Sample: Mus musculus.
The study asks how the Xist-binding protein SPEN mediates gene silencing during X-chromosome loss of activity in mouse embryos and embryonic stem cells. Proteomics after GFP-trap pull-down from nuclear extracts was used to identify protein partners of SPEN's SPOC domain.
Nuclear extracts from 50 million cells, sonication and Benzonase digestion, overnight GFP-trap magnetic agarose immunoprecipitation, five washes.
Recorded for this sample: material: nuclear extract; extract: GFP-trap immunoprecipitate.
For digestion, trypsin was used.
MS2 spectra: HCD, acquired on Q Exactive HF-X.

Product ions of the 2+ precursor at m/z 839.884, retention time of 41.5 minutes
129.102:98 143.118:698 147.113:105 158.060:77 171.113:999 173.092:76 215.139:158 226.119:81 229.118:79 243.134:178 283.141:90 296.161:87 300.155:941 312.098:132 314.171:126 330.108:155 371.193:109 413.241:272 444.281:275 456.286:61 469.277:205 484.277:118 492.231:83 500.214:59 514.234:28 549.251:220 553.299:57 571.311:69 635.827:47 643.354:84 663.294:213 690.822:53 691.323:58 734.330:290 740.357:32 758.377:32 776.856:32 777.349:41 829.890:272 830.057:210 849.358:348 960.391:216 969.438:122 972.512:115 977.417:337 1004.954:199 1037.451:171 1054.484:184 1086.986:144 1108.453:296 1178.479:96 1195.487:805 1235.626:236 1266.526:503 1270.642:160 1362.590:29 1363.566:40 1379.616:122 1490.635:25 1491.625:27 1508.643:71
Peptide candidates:
1) AVELASMQDANGSEEK [0.99]
Modified residues: none
Chemical formula: C67H111N19O29S
Monoisotopic mass: 1677.7516 Da
Intensity explained: 67%
Bonds covered: 12 of 15
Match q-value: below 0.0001
Source protein: Mitotic deacetylase associated SANT domain protein (Mideas, E9Q2I4)
Precursor neutral mass: 1677.753 Da
Residues the ladder does not order: A1-V2, S13-E15
Annotation: {"129.102": "y(1)-18", "143.118": "a(2)", "147.113": "y(1)", "171.113": "b(2)", "215.139": "int(EL-28)", "229.118": "int(VE)", "243.134": "int(EL)", "296.161": "int(ELA-18)", "300.155": "b(3)", "314.171": "int(ELA)", "413.241": "b(4)", "484.277": "b(5)", "492.231": "y(4)", "549.251": "y(5)", "553.299": "b(6)-18", "571.311": "b(6)", "663.294": "y(6)", "734.330": "y(7)", "849.358": "y(8)", "960.391": "y(9)-17", "977.417": "y(9)", "1108.453": "y(10)", "1195.487": "y(11)", "1266.526": "y(12)", "1362.590": "y(13)-17", "1379.616": "y(13)", "1490.635": "y(14)-18", "1491.625": "y(14)-17", "1508.643": "y(14)"}